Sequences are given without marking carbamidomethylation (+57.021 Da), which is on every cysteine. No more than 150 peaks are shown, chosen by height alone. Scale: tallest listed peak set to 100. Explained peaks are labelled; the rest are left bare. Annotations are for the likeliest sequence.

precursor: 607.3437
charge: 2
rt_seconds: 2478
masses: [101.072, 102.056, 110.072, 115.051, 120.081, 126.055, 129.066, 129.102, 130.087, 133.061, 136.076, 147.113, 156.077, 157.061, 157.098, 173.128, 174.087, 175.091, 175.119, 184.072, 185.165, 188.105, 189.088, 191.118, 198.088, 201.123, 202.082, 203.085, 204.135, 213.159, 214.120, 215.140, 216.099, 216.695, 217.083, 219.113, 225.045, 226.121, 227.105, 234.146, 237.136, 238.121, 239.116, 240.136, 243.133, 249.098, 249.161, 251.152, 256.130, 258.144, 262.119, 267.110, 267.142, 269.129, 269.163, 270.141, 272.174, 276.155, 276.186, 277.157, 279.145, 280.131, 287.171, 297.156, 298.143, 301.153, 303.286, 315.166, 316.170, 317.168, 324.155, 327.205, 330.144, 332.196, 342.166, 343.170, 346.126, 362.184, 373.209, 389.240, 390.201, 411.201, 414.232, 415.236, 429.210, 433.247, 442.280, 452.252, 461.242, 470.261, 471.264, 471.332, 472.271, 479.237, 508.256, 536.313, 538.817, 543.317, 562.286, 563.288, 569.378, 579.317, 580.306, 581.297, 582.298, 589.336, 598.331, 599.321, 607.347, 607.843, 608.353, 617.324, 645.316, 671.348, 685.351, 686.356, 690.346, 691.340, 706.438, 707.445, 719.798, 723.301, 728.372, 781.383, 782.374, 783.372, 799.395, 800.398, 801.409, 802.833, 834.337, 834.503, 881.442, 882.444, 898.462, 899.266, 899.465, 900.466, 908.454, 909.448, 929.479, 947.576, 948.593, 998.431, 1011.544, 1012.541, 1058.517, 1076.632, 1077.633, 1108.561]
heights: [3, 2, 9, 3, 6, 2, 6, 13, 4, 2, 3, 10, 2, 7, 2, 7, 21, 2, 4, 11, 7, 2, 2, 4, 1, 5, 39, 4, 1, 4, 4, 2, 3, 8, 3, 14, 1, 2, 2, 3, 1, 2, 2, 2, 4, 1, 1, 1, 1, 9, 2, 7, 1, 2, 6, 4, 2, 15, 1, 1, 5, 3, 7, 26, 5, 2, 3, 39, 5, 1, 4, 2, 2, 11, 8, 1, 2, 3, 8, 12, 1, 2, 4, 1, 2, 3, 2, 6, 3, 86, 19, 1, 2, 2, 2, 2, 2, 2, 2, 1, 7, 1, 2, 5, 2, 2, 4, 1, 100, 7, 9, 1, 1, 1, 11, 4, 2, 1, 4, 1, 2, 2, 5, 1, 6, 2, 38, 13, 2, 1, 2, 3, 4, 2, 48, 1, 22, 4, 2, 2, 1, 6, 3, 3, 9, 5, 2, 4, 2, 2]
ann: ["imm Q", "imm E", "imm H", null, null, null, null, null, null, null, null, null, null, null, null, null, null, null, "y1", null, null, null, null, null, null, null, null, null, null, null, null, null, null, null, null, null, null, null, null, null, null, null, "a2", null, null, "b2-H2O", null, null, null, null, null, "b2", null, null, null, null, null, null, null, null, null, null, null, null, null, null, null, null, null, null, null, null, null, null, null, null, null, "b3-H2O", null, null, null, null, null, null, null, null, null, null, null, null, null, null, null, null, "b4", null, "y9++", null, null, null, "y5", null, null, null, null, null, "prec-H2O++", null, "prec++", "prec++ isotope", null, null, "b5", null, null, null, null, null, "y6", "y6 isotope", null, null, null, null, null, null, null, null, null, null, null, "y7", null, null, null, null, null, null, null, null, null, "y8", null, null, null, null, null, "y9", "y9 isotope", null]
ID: HELQHPIIAR
Chance of being right: 0.90
PTMs: none
Theoretical neutral mass: 1212.6727 Da
Precursor error: +0.1 ppm
Explained intensity: 18%
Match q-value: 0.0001
Protein: Contactin-associated protein-like 2 (CNTNAP2, Q9UHC6)
Residues: 148-157
Species: Homo sapiens
Probably co-isolated: SEEAAGGGDGLPR/2 at m/z 608.28, with b2 (217.083), y2 (272.174), b3 (346.126), y4 (442.280), y7 (671.348), y8 (728.372)

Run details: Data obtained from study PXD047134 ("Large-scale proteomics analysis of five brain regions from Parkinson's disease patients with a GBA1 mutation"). The sample was obtained from Homo sapiens. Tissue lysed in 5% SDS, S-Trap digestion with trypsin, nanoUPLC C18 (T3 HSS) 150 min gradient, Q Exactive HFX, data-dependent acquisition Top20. Sample details: material: brain tissue; clinical group: idiopathic Parkinson's disease. Proteins were digested with trypsin. Fragmentation by HCD.